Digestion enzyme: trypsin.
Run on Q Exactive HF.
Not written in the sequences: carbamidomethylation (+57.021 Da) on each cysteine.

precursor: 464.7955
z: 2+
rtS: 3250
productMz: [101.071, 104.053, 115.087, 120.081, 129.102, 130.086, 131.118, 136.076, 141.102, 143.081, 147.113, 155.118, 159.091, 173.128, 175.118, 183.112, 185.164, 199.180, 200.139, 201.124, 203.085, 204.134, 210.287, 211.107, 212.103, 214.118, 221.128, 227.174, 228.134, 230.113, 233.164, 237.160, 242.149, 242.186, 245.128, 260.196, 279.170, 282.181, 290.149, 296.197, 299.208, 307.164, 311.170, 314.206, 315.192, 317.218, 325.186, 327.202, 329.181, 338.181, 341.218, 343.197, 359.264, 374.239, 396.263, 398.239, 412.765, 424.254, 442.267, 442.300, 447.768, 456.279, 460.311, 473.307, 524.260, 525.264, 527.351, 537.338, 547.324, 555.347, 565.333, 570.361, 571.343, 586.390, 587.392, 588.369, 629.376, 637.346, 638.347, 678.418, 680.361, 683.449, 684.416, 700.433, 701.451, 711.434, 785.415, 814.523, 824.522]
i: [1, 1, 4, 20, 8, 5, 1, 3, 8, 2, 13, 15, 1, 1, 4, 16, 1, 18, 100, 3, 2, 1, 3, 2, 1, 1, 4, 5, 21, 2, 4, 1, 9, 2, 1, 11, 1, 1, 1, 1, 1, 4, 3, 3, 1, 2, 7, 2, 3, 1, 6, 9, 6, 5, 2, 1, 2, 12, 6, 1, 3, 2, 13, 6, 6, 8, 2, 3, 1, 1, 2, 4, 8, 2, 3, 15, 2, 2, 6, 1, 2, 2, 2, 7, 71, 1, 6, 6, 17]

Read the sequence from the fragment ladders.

From precursor m/z 464.7955 and charge 2+, the neutral mass comes to 927.576 Da.

We read the y series from the C-terminus, starting from water plus a proton (19.018):
y1 147.113: +128.095 = K
y2 260.196: +113.083 = L/I
y3 374.239: +114.043 = N
y5 588.369: +214.130 = a gap that fits L/I + T (order open)
y6 701.451: +113.082 = L/I
From the end of the y ladder to the whole peptide (MH+): 227.13 = a gap that fits A + R, or L/I + N, or Q + V (order open)

The b series goes from the N-terminus, and its starting value is a proton (1.007):
b2 228.134: +227.127 = a gap that fits A + R, or L/I + N, or Q + V (order open)
b3 341.218: +113.084 = L/I
b4 442.267: +101.049 = T
b5 555.347: +113.080 = L/I
Interval from the last b ion to the full peptide (MH+ less H2O): 355.23 = residues not identified by this step

Together the steps give <227.127>LTLNLK, with each open stretch written as its mass. L is written for L/I.

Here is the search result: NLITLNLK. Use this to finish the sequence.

227.127: NL, 227.127 by calculation
Its calculated mass is 927.575 Da, and the precursor gives 927.576.

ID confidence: 99%
Explained peaks:
y1-H2O	129.102
y1-NH3	130.086
y1	147.113
int(LI-CO)	199.180
a2	200.139
b2-NH3	211.107
int(LI)	227.174
b2	228.134
y2-H2O	242.186
y2	260.196
int(TLN-H2O)	311.170
int(TLN)	329.181
b3	341.218
y3	374.239
b4-H2O	424.254
b4	442.267
precursor-NH3^2	456.279
a5	527.351
b5-H2O	537.338
b5	555.347
y5-H2O	570.361
y5-NH3	571.343
y5	588.369
y6-H2O	683.449
y6	701.451